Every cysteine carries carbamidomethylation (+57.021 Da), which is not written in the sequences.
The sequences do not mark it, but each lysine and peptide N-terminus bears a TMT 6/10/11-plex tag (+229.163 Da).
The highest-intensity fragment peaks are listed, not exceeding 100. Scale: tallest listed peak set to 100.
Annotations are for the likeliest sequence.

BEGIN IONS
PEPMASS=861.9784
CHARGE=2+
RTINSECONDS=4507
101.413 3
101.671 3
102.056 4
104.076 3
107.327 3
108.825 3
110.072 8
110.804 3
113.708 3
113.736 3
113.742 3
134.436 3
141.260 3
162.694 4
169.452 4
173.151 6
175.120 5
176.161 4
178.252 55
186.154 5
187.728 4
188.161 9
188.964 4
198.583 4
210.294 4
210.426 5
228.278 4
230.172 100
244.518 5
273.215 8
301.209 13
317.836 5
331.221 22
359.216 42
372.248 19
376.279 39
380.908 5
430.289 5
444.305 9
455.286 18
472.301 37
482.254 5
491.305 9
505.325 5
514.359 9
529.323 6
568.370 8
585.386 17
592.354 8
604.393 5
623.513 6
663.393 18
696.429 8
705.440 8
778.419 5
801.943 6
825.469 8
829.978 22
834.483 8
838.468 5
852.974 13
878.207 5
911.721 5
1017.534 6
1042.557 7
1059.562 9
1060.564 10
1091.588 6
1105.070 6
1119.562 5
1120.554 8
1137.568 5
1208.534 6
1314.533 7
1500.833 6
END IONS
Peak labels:
  376.279 y1 +K
  491.305 y2 +D
  604.393 y3 +L
  705.440 y4 +T
  834.483 y5 +E
  1091.588 y7 +QE
  301.209 b1 +A
  372.248 b2 +A
  1119.562 b8
  455.286 b3-CH4SO
  568.370 b4-CH4SO
  696.429 b5-CH4SO
  825.469 b6-CH4SO
  273.215 a1
  829.978 parent-CH4SO++
  852.974 parent-H2O++
  102.056 imm(E)
  230.172 tag ion
Peptide: AAM[+15.9949]IQEETLDK
Probability: 0.99
Modified residues: oxidation on M3
Monoisotopic mass: 1721.9275 Da
Explained intensity: 40%
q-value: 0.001
Species: Desulfitobacterium hafniense
Precursor neutral mass: 1721.942 Da
Residues whose order the peaks leave open: M3-I4, Q5-E6

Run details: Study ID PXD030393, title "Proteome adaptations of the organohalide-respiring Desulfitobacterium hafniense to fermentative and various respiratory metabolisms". Sample species: Desulfitobacterium hafniense DCB-2. Sample details: strain: DCB-2; material: cells; extract: OFF-Gel peptide fraction; fraction: 01. Enzyme used for proteolysis: trypsin. Spectra were recorded on Orbitrap Fusion Lumos using HCD fragmentation.